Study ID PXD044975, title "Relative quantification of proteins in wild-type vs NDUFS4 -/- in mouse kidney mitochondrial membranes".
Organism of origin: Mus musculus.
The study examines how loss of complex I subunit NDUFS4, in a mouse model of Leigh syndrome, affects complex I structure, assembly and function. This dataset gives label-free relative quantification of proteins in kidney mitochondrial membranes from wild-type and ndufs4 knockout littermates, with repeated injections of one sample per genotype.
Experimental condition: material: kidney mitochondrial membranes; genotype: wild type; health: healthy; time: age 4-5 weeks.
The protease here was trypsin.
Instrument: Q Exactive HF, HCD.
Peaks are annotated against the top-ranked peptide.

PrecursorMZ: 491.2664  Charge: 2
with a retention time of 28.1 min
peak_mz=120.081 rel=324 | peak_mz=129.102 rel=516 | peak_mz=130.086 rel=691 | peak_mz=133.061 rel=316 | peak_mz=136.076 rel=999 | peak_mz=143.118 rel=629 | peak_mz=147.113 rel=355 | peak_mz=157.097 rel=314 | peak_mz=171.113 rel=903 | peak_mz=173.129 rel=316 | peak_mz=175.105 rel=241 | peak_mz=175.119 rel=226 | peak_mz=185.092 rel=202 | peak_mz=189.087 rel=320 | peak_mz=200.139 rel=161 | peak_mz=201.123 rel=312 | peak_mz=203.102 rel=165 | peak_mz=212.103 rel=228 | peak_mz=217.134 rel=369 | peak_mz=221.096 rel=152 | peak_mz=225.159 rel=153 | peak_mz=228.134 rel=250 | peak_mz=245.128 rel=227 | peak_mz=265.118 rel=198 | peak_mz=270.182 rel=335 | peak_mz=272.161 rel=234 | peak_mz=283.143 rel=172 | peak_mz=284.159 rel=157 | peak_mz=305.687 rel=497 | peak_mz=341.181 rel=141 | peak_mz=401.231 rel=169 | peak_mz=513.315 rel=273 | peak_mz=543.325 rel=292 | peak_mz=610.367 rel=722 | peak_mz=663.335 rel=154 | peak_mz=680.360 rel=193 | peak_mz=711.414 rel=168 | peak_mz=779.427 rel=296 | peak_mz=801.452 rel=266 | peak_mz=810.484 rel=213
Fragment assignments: y1 +K 147.113; y5 680.360; y6 +V 779.427; b2 +TT 203.102; y1-H2O 129.102; y1-NH3 130.086; y5-NH3 663.335; b2-H2O 185.092; b3-H2O 284.159; a2 175.105; imm(Y) 136.076
Likeliest peptide: TTVQEYLK - 0.65
Neutral mass: 980.518 Da